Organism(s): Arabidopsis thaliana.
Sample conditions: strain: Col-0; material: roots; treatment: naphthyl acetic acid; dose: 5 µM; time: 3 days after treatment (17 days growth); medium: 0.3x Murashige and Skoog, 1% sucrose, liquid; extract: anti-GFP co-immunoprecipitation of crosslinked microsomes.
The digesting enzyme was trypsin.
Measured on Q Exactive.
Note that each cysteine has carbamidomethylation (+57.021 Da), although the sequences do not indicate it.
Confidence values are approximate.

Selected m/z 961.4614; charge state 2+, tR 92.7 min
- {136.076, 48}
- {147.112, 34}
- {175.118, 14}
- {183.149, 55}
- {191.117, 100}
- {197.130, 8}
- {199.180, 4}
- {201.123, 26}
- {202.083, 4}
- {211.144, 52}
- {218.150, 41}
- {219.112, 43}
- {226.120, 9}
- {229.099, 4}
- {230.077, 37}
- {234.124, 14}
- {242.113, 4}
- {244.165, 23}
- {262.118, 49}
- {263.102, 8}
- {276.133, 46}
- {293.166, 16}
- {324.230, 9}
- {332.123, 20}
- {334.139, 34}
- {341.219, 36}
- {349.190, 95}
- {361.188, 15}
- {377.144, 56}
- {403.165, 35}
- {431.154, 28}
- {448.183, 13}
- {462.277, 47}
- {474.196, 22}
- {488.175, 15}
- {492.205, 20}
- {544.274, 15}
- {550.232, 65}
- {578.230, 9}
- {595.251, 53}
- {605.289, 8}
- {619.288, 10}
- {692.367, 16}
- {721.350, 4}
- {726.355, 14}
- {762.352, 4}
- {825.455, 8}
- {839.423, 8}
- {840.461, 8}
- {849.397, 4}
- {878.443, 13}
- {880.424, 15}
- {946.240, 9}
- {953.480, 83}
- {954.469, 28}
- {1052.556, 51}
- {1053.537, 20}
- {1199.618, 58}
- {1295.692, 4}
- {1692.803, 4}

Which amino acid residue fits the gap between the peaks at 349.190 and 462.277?
The peaks are 113.087 apart, matching leucine or isoleucine (L/I) with residue mass 113.084.

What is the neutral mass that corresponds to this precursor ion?
Subtract 1.00728 from the m/z and multiply the result by 2: 1920.908 Da.

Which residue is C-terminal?
It is lysine (K).

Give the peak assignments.
y1 +K 147.112, y2 +A 218.150, y3 +M 349.190, y4 +I 462.277, y6 +TE 692.367, y7 +F 839.423, y8 +N 953.480, y9 +V 1052.556, y10 +F 1199.618, b2 +AF 219.112, b3 +D 334.139, b4 +N 448.183, b5 +F 595.251, y2-NH3 201.123, b4-NH3 431.154, b5-NH3 578.230, a2 191.117, internal DN-CO 202.083, internal DN 230.077, internal NF-CO 234.124, internal NF 262.118, internal FD 263.102, internal FQ 276.133, internal FVN 361.188, internal FDN 377.144, internal NFTE 492.205

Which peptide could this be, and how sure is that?
AFDNFQFVNFTEIMAK 99%

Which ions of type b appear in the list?
b2, b3, b4 and b5.

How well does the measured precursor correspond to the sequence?
Error +0.1 ppm vs. calculated m/z 961.4613.

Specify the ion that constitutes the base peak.
The peak at m/z 191.117 is the ion a2, which here means the first 2 residues (AF), charge 1+, minus CO.

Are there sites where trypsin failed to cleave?
None.